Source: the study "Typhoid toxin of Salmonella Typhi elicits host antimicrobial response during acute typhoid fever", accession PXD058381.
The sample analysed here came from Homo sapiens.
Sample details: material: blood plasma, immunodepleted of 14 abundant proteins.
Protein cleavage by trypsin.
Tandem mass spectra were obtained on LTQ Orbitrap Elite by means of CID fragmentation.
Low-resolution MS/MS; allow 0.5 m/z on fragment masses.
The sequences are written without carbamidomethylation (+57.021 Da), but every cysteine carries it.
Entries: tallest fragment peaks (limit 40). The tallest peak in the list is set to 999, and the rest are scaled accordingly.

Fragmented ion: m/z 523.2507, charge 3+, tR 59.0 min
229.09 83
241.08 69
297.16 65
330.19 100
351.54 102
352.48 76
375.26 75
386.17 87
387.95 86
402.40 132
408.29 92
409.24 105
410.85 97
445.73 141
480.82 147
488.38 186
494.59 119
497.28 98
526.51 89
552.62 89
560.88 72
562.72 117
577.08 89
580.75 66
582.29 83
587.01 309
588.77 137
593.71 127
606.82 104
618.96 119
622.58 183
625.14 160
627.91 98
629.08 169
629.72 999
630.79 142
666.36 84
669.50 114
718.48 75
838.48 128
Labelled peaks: 488.38 y8²⁺, 838.48 y7, 409.24 b6²⁺, 241.08 y3²⁺, 297.16 b4²⁺
ID: (fo)-CFKEHSSLAFWK, very weak, 20%; or CFK(fo)EHSSLAFWK, very weak, 5%; or anything else, moderate, 75%
Too few site-determining ions to place the modification firmly.